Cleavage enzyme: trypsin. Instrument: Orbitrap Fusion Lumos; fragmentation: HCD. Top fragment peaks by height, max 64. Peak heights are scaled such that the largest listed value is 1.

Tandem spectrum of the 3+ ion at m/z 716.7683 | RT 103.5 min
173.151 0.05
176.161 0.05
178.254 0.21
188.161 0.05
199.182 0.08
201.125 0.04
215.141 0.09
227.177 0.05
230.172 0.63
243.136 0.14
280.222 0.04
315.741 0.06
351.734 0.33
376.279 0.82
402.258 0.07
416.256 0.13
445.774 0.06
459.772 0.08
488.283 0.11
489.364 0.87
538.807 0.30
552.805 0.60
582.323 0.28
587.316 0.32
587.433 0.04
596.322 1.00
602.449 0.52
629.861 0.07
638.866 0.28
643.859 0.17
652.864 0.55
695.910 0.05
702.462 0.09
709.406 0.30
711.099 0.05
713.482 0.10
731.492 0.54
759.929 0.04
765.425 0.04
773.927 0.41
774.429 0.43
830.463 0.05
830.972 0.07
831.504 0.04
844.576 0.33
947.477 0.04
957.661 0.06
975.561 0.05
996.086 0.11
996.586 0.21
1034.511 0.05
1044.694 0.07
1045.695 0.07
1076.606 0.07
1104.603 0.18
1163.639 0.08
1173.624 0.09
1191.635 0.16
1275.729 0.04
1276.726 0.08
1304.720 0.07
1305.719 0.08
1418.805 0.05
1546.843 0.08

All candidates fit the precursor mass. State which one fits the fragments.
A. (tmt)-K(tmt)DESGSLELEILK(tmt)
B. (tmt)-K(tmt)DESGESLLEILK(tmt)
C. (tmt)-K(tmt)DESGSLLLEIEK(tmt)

Answer: B

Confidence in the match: 99%
Fragment matches: 199.182 = internal-LL-CO, 201.125 = internal-SL, 215.141 = internal-LE-CO, 227.177 = internal-LL, 230.172 = cleaved tag, 243.136 = internal-LE, 351.734 = b2++, 376.279 = y1, 416.256 = b3++, 459.772 = b4++, 488.283 = b5++, 489.364 = y2, 552.805 = b6++, 587.316 = b7-H2O++, 587.433 = b1, 596.322 = b7++, 602.449 = y3, 643.859 = b8-H2O++, 652.864 = b8++, 702.462 = b2, 709.406 = b9++, 711.099 = precursor-NH3+++, 713.482 = y4-H2O, 731.492 = y4, 773.927 = b10++, 774.429 = b10++ iso1, 830.463 = b11++, 830.972 = b11++ iso1, 831.504 = b3, 844.576 = y5, 957.661 = y6, 975.561 = b5, 1044.694 = y7, 1045.695 = y7 iso1, 1076.606 = a6, 1104.603 = b6, 1163.639 = a7, 1173.624 = b7-H2O, 1191.635 = b7, 1276.726 = a8, 1304.720 = b8, 1305.719 = b8 iso1, 1546.843 = b10